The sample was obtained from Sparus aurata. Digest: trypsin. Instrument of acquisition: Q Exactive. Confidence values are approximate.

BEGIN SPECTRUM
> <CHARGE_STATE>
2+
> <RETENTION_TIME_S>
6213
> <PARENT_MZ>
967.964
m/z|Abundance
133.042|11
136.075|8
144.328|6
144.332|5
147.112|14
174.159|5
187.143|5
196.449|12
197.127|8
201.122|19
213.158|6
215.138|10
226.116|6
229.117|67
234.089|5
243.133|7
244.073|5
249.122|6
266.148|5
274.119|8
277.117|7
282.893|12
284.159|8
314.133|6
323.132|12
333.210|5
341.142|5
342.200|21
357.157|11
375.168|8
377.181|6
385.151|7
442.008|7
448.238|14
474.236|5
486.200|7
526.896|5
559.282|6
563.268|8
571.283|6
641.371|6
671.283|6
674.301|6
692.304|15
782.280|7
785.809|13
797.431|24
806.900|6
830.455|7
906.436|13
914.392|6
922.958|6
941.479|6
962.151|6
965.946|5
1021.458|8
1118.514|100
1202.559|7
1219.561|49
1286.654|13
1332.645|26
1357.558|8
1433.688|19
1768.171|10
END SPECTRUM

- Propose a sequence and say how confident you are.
  * VELC[+57.0215]TLTPDTIEDDSVK - near certain

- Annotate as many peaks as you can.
  147.11 → y1 +K
333.21 → y3 +SV
448.24 → y4 +D
563.27 → y5 +D
692.30 → y6 +E
906.44 → y8 +TI
1021.46 → y9 +D
1118.51 → y10 +P
1219.56 → y11 +T
1332.65 → y12 +L
1433.69 → y13 +T
229.12 → b2 +VE
342.20 → b3 +L
674.30 → y6-H2O
201.12 → a2
187.14 → TL-CO internal
197.13 → TL-H2O internal
215.14 → TL internal
243.13 → EL internal
274.12 → LC[+57.0215] internal
314.13 → TPD internal
357.16 → LC[+57.0215]T-H2O internal
375.17 → LC[+57.0215]T internal
671.28 → PDTIED internal
133.04 → imm(C(cam))

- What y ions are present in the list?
  y1, y3, y4, y5, y6, y8, y9, y10, y11, y12 and y13.

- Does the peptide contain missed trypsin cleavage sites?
  None were missed.

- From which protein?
  calpain-2 (LOC115583005, A0A671UTC0), residues 335 to 351 (other genes whose proteins hold it: 2).

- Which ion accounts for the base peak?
  Ion: y10. m/z: 1118.514. Corresponds to the last 10 residues (PDTIEDDSVK), charge 1+.